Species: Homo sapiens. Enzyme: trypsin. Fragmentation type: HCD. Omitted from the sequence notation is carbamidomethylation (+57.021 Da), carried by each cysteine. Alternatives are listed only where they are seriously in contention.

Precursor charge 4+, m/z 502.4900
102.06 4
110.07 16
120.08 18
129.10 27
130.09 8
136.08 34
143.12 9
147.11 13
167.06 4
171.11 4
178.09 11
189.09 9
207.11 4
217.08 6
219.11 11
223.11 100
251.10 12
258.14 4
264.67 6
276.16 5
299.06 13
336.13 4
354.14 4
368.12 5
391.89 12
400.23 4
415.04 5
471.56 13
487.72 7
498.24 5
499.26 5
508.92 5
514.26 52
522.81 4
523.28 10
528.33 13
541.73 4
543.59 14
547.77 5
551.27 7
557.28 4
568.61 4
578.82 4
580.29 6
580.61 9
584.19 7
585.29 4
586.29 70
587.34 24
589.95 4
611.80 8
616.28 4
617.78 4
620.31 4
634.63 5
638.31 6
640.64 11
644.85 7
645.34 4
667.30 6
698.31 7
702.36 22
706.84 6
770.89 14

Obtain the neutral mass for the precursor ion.
By the relation M = (m/z − 1.00728) × 4, M is 2005.931 Da.

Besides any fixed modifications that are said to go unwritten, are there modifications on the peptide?
No, none.

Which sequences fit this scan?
{"SYSEHDDERVNFPQRK": "99%"}

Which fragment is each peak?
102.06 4 immonium E
110.07 16 immonium H
120.08 18 immonium F
129.10 27 y1-H2O
130.09 8 y1-NH3
136.08 34 immonium Y
143.12 9 ?
147.11 13 y1
167.06 4 ?
171.11 4 ?
178.09 11 ?
189.09 9 SE-CO internal
207.11 4 ?
217.08 6 SE internal
219.11 11 ?
223.11 100 a2
251.10 12 b2
258.14 4 ?
264.67 6 y4++
276.16 5 ?
299.06 13 ?
336.13 4 SEH-H2O internal
354.14 4 SEH internal
368.12 5 HDD internal
391.89 12 y9+++
400.23 4 ?
415.04 5 ?
471.56 13 ?
487.72 7 ?
498.24 5 p-NH3++++
499.26 5 ERVN internal
508.92 5 ?
514.26 52 y12+++
522.81 4 y8++
523.28 10 ?
528.33 13 y4
541.73 4 ?
543.59 14 ?
547.77 5 ?
551.27 7 ?
557.28 4 y13+++
568.61 4 ?
578.82 4 y9-NH3++
580.29 6 ?
580.61 9 ?
584.19 7 ?
585.29 4 ?
586.29 70 y14+++
587.34 24 y9++
589.95 4 ?
611.80 8 ?
616.28 4 ?
617.78 4 ?
620.31 4 ?
634.63 5 ?
638.31 6 ?
640.64 11 y15+++
644.85 7 y10++
645.34 4 ?
667.30 6 ?
698.31 7 ?
702.36 22 y11++
706.84 6 ?
770.89 14 y12++

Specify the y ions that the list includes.
y1, y4, y8, y9, y10, y11, y12, y13, y14 and y15.

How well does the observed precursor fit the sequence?
Computed m/z 502.4883, giving +3.3 ppm error.

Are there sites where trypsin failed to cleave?
The peptide has 2, after R9 and R15.